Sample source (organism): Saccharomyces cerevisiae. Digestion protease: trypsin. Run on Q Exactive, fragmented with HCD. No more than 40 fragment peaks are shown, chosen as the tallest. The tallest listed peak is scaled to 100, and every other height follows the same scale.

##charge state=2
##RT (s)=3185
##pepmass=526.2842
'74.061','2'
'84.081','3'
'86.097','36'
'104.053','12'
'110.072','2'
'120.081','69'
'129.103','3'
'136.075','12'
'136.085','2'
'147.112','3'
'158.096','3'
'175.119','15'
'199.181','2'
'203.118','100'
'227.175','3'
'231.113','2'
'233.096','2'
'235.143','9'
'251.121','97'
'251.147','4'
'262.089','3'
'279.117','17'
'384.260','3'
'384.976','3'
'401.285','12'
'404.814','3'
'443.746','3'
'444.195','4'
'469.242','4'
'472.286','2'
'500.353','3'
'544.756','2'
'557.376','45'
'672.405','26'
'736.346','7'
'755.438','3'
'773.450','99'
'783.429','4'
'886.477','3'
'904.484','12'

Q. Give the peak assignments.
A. {"175.119": "y1+", "401.285": "y3+", "500.353": "y4+", "557.376": "y5+", "672.405": "y6+", "773.450": "y7+", "904.484": "y8+", "279.117": "b2+", "158.096": "y1-NH3+", "384.260": "y3-NH3+", "755.438": "y7-H2O+", "886.477": "y8-H2O+", "443.746": "y8-H2O++", "251.121": "a2+", "199.181": "LL-CO internal", "227.175": "LL internal", "233.096": "MT internal", "74.061": "imm(T)", "86.097": "imm(L/I)", "104.053": "imm(M)", "120.081": "imm(F)"}

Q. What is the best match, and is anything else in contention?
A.
- FMTDGVLLR, probability 99%

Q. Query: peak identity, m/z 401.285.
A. What appears at m/z 401.285 is y3+, namely the last 3 residues (LLR), charge 1+.

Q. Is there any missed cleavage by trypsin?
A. Zero.